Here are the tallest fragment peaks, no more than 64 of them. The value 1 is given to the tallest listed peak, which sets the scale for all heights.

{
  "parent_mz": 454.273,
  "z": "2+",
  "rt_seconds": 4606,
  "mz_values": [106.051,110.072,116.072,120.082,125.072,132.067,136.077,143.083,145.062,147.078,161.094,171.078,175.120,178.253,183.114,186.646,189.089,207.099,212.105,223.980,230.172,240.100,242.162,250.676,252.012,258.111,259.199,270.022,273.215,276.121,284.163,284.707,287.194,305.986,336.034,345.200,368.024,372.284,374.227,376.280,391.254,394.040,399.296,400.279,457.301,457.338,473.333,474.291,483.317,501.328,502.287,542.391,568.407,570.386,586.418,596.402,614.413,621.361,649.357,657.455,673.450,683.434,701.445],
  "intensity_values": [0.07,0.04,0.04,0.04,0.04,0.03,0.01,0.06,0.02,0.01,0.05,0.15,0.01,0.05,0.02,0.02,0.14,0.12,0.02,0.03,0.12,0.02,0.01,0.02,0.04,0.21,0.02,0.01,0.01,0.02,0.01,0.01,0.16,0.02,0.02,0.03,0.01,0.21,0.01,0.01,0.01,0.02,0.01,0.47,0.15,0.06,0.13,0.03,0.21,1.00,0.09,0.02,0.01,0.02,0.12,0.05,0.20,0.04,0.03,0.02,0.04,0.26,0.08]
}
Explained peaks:
106.05,y(1) +S
207.10,y(2) +T
287.19,b(1) +(tmt)-G
400.28,b(2) +I
501.33,b(3) +T
614.41,b(4) +I
701.45,b(5) +S
189.09,y(2)-H2O
276.12,y(3)-H2O
483.32,b(3)-H2O
596.40,b(4)-H2O
683.43,b(5)-H2O
259.20,a(1)
372.28,a(2)
473.33,a(3)
586.42,a(4)
673.45,a(5)
230.17,intact tag
Sequences that fit:
  (tmt)-GITISTS (99%)
Modified residues: a TMT 6/10/11-plex tag on the N-terminus; Formula: C36[13C]4H71N8[15N]O14; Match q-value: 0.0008; Taxon: Desulfitobacterium hafniense; Neutral mass: 906.531 Da; Cleavage: one end was not made by the enzyme

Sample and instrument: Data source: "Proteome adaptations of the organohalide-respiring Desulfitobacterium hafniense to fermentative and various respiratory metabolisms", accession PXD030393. Species sampled: Desulfitobacterium hafniense DCB-2. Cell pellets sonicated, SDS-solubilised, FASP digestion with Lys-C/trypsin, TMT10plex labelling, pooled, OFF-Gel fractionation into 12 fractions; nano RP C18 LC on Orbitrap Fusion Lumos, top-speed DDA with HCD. The sample: strain: DCB-2; material: cells; extract: OFF-Gel peptide fraction; fraction: 04. The proteins underwent trypsin digestion. Instrument = Orbitrap Fusion Lumos; fragmentation = HCD.